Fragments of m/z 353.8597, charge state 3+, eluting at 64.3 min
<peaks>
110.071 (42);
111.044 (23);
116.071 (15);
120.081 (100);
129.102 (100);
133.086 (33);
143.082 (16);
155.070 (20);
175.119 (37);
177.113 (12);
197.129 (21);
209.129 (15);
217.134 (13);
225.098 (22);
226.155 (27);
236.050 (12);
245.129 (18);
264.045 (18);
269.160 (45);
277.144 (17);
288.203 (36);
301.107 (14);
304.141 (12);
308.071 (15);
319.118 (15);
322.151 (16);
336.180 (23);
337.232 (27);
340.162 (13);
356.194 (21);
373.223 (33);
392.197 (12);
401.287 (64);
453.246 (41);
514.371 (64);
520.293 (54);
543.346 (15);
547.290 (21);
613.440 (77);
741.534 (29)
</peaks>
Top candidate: KPFFSPSHI
Confidence: near certain, 99%
Modifications: none
Precursor mass error: +2.2 ppm
Explained intensity: 35%
Backbone bonds with an ion: 6 of 8
Taxon: Homo sapiens
Precursor neutral mass: 1058.557 Da
Residues whose order the peaks leave open: K1-P2, H8-I9
Ions assigned:
- 120.081: imm. F
- 520.293: b4
- 269.160: y2
- 110.071: imm. H
- 453.246: y4
- 373.223: b3
- 226.155: b2
- 356.194: y3
- 322.151: int PSH
- 209.129: b2-17
- 304.141: int PSH-18
- 392.197: int PFF

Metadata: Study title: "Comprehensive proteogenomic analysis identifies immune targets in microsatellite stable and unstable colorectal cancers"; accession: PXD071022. The sample was taken from Homo sapiens. The peptides under study were measured in the absence of a protease digestion step. Instrument: Orbitrap Ascend.